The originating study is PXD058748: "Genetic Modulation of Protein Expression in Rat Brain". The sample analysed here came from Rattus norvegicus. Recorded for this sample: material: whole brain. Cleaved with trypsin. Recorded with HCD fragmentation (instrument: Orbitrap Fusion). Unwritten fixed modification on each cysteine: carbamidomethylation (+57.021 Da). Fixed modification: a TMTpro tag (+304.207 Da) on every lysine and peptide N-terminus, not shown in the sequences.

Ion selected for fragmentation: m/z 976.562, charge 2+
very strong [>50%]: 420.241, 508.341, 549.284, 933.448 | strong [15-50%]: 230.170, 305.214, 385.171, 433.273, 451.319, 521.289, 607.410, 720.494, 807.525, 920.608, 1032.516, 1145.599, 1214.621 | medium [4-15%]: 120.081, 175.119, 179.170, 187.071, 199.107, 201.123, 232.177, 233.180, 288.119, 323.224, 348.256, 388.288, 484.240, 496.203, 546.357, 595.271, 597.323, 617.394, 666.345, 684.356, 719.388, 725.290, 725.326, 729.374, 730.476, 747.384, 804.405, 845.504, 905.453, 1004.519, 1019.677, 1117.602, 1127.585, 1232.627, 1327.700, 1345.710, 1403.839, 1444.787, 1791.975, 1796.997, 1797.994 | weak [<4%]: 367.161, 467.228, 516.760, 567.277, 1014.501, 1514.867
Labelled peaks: 451.319 y1, 508.341 y2, 607.410 y3, 720.494 y4, 807.525 y5, 920.608 y6, 1019.677 y7, 1403.839 y11, 420.241 b1, 549.284 b2, 747.384 b4, 804.405 b5, 933.448 b6, 1032.516 b7, 1145.599 b8, 1232.627 b9, 1345.710 b10, 1444.787 b11, 1514.867 y12-H2O, 729.374 b4-H2O, 1014.501 b7-H2O, 1127.585 b8-H2O, 1214.621 b9-H2O, 1327.700 b10-H2O, 521.289 a2, 719.388 a4, 905.453 a6, 1004.519 a7, 1117.602 a8, 187.071 internal GE, 199.107 internal PT, 201.123 internal LS, 288.119 internal TGE, 385.171 internal EPTG, 484.240 internal PTGEV, 597.323 internal PTGEVL, 305.214 whole tag
Assignment: DEPTGEVLSLVGK [0.99]
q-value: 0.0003